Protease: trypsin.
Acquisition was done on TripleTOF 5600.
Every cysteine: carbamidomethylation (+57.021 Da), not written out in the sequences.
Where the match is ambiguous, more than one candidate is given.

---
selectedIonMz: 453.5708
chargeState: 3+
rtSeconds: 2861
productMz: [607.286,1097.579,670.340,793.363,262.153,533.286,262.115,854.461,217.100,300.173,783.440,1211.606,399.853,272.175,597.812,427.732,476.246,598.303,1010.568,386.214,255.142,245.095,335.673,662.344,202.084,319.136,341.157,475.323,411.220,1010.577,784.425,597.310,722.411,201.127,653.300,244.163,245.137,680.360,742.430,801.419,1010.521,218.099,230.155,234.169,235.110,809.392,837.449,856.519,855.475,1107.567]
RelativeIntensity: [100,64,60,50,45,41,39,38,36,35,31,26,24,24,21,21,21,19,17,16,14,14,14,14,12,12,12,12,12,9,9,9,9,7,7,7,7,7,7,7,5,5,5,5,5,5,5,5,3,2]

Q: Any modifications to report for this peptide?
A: The answer is no.

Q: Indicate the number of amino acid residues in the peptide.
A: It contains 12 residues.

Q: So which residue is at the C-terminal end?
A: It is arginine (R).

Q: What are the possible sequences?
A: FNSGVALHFNPR
Probability correct: 0.99
Lower-ranked matches: nothing close

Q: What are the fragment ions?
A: 202.084 = internal NS, 245.095 = b2-NH3+, 255.142 = y2-NH3+, 262.115 = b2+, 272.175 = y2+, 335.673 = y5++, 386.214 = y3+, 427.732 = y7++, 533.286 = y4+, 597.310 = y11-H2O++, 597.812 = y11-NH3++, 670.340 = y5+, 783.440 = y6+, 809.392 = b8-NH3+, 837.449 = y7-NH3+, 854.461 = y7+, 1010.568 = y9+, 1097.579 = y10+, 1211.606 = y11+

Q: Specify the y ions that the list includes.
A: y2, y3, y4, y5, y6, y7, y9, y10 and y11.

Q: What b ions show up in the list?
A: b2.